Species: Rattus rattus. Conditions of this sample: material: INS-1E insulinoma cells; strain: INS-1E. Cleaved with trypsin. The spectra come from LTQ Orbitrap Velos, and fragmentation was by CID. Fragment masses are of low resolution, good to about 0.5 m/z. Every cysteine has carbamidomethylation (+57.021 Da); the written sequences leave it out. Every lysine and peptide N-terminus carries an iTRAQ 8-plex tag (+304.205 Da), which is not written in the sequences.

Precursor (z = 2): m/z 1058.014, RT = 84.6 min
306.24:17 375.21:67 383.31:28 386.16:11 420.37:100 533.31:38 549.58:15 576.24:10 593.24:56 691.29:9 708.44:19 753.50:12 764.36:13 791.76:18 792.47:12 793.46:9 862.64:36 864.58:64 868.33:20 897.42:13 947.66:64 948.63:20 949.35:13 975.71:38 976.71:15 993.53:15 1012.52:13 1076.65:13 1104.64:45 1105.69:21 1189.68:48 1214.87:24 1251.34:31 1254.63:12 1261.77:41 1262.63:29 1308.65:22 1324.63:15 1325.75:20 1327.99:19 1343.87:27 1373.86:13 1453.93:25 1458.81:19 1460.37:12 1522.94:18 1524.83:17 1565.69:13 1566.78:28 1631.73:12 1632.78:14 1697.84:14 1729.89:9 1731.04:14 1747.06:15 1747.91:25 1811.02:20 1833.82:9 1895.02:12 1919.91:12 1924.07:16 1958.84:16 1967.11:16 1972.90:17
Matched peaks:
420.37: b1
375.21: y3
864.58: y7
947.66: a6
593.24: y4
1104.64: b7
533.31: b2
975.71: b6
862.64: b5
1453.93: y12
1308.65: b9
1105.69: b7 13C
708.44: y5
1522.94: b11
1324.63: y11
993.53: y8-H2O
976.71: b6 13C
1565.69: y13-NH3
1076.65: a7
576.24: y4-NH3
691.29: y5-NH3
Leading candidate: DLEEALEM[Oxidation]GVDW[Dioxidation]SLR, 85%
PTMs: oxidation on M8 and dioxidation on W12; Elemental formula: C83[13C]7H143N22[15N]O33S; Monoisotopic mass: 2114.0145 Da; Cleavages seen: 12 of 14; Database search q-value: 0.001; Protein match: RNA-splicing ligase RtcB homolog (Rtcb, Q6AYT3); Position in protein: 167-181; Measured neutral mass: 2114.013 Da; Residues whose order the peaks leave open: S13-R15